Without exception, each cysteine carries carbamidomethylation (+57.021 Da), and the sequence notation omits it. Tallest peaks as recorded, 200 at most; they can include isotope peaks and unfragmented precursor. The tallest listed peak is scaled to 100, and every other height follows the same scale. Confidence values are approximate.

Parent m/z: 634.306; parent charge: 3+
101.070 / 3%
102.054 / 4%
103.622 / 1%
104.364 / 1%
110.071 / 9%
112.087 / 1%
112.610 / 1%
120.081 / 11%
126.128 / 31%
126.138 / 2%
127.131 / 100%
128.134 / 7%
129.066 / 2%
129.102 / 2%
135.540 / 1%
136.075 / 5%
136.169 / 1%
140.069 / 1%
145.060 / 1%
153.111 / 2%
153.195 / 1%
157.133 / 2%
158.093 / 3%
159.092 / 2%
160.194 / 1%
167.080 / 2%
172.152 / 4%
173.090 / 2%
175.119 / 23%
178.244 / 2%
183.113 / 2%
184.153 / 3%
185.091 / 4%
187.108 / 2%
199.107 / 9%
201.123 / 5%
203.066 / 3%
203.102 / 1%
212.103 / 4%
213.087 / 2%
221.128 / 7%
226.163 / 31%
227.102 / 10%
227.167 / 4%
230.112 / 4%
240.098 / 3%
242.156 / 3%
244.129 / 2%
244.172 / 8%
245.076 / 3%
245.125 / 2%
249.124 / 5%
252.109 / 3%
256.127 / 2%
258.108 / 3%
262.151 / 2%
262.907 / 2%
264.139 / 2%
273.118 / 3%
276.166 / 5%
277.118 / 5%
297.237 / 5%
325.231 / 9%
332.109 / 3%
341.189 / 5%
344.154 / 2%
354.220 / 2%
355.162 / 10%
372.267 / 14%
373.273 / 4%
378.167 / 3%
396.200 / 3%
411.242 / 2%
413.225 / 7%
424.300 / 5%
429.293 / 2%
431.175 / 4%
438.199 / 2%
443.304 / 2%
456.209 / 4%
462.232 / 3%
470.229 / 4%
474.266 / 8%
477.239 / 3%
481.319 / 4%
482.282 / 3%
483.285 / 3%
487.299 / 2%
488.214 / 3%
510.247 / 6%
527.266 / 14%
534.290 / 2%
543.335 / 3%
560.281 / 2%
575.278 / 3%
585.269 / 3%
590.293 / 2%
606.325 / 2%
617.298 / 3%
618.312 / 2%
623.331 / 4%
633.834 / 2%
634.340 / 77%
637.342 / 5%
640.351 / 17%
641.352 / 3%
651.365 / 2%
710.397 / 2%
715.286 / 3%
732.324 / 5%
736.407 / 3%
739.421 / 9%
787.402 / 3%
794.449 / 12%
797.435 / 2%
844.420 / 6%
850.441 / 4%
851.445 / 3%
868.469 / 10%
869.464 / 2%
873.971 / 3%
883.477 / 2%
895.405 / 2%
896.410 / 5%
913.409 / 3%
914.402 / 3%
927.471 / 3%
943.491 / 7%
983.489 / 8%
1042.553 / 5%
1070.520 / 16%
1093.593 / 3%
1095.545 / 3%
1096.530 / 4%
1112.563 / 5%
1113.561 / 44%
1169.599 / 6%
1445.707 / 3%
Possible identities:
* PEQTFEVSDEVINHTR: high
Chemical formula: C81H125N23O30 | Calculated mass: 1899.8963 Da | Intensity explained: 27% | Protein match: Transketolase (KCV87_29525, A0AA45R7L6) | Taxon: Actinosynnema pretiosum | Neutral mass: 1899.896 Da | Cleavage: one end was not made by the enzyme | Residues the ladder does not order: P1-E2, F5-E6
Labelled peaks: y1 175.119; y2 276.166; y3 413.225; y4 527.266; y4^2 264.139; y5 640.351; y6 739.421; y7 868.469; y8 983.489; y9 1070.520; y10 1169.599; y12 1445.707; b2 227.102; b3 355.162; b4 456.209; b6 732.324; y1-17 158.093; y3-17 396.200; y4-17 510.247; y5-17 623.331; b4-18 438.199; b5-18 585.269; b6-17 715.286; a2 199.107; internal-SDE 332.109; internal-TFE 378.167; internal-EVSD 431.175; immonium Q 101.070; immonium E 102.054; immonium H 110.071; immonium R-17 112.087; immonium F 120.081; y5 iso1 641.352; y7 iso1 869.464

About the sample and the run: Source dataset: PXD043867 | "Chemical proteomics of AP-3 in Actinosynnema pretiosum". Species: Actinosynnema pretiosum. The study asks which proteins of the ansamitocin P-3 (AP-3) producer Actinosynnema pretiosum bind its own product. Cell lysates were photo-crosslinked with an AP-3-derived diazirine-alkyne probe (QG-YNE) or a control probe lacking AP-3 (dead-YNE), enriched on streptavidin, and compared by TMT 2-plex in three assays with different UV exposure times. Recorded for this sample: strain: ATCC 31280; material: mycelium cell lysate; genotype: wild type; extract: photoaffinity probe pull-down, streptavidin enrichment; tmt mix: dead-YNE control probe (126) and QG-YNE AP-3 probe (127). The peptides come from proteins digested with trypsin. Fragmentation by HCD; spectra measured on Orbitrap Fusion Lumos.